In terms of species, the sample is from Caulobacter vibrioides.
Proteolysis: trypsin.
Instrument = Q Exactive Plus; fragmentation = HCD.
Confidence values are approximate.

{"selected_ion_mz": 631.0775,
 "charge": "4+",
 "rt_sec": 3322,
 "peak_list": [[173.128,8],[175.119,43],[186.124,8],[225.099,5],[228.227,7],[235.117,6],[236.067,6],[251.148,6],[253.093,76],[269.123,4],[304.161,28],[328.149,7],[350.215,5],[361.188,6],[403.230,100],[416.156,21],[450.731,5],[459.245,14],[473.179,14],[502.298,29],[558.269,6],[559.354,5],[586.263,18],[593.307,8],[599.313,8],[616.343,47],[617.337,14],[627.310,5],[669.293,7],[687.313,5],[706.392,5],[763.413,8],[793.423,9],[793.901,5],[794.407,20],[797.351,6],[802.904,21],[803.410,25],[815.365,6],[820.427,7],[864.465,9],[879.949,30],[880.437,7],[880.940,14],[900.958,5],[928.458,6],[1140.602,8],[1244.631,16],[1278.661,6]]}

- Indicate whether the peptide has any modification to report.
  None.

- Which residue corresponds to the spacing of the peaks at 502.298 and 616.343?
  Measured gap 114.045 versus residue mass 114.043: a match to asparagine (N).

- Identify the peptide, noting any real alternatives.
  DHYGLTQLVLHPETPGFNVVER - 99%

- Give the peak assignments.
  175.119 [y1], 225.099 [a2], 235.117 [internal-HP], 253.093 [b2], 304.161 [y2], 328.149 [internal-PET], 361.188 [internal-FNV], 403.230 [y3], 416.156 [b3], 450.731 [y8-NH3²⁺], 459.245 [y8²⁺], 473.179 [b4], 502.298 [y4], 558.269 [a5], 586.263 [b5], 599.313 [y5-NH3], 616.343 [y5], 669.293 [b6-H2O], 687.313 [b6], 763.413 [y6], 793.901 [b14-H2O²⁺], 794.407 [b14-NH3²⁺], 797.351 [b7-H2O], 802.904 [b14²⁺], 803.410 [y7-NH3], 815.365 [b7], 820.427 [y7], 879.949 [b16²⁺], 928.458 [b8], 1140.602 [b10], 1244.631 [y11]